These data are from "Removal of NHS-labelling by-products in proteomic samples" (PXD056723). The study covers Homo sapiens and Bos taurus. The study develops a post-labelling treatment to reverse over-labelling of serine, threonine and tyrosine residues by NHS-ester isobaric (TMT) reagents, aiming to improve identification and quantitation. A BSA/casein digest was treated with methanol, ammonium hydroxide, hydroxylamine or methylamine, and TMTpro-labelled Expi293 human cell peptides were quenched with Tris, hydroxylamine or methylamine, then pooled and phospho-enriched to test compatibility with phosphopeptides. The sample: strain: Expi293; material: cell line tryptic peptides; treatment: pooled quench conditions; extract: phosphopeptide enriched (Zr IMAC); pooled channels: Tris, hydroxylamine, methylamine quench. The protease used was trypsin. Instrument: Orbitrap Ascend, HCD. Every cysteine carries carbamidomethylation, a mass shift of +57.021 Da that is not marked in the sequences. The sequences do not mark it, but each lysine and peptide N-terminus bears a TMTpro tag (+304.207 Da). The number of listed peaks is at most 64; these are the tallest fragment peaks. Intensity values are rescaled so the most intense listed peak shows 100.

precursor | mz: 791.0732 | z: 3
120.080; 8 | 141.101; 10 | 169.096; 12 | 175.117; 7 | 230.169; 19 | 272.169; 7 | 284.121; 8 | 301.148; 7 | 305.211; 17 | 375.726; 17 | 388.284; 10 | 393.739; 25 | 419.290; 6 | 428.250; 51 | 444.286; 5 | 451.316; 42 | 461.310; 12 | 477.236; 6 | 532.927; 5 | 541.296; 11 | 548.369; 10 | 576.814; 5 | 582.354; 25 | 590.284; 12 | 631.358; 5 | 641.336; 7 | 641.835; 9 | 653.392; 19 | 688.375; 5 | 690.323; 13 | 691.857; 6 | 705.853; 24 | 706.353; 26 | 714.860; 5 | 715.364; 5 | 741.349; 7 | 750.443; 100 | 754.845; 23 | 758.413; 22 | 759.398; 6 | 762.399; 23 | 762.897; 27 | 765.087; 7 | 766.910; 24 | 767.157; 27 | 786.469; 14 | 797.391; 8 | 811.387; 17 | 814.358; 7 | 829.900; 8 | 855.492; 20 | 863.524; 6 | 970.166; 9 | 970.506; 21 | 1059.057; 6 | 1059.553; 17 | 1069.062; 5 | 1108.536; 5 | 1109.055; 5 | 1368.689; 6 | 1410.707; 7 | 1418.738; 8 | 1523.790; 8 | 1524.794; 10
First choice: RPLDS(+79.97)PEAEELPAMK
Assignment confidence: almost certain, 99%
PTMs: phosphorylation on S5; Formula: C88[13C]14H170N21[15N]4O34PS; Matched intensity: 69%; Bond coverage: 10 of 14; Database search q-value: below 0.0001; Protein's organism: Homo sapiens; Order not shown by the fragments: P2-D4, P6-E7, A8-E9
Ions assigned: 750.44 = y4; 428.25 = b5-H3PO4 2+; 451.32 = y1; 762.90 = b11-H3PO4 2+ 13C; 706.35 = b10-H3PO4 2+ 13C; 582.35 = y2; 393.74 = b4 2+; 705.85 = b10-H3PO4 2+; 754.85 = b10 2+; 762.40 = b11-H3PO4 2+; 758.41 = precursor-H3PO4 3+; 855.49 = b5-H3PO4; 653.39 = y3; 305.21 = intact tag; 811.39 = b11 2+; 375.73 = y4 2+; 786.47 = b4; 690.32 = b9 2+; 590.28 = b7 2+; 169.10 = int(PA); 461.31 = b1; 541.30 = b7-H3PO4 2+; 141.10 = int(PA-CO); 1524.79 = b11-H3PO4 13C; 641.84 = b9-H3PO4 2+ 13C; 1418.74 = y10; 1523.79 = b11-H3PO4; 1410.71 = b10-H3PO4; 641.34 = b9-H3PO4 2+; 863.52 = y5; 477.24 = b5 2+; 576.81 = b8-H3PO4 2+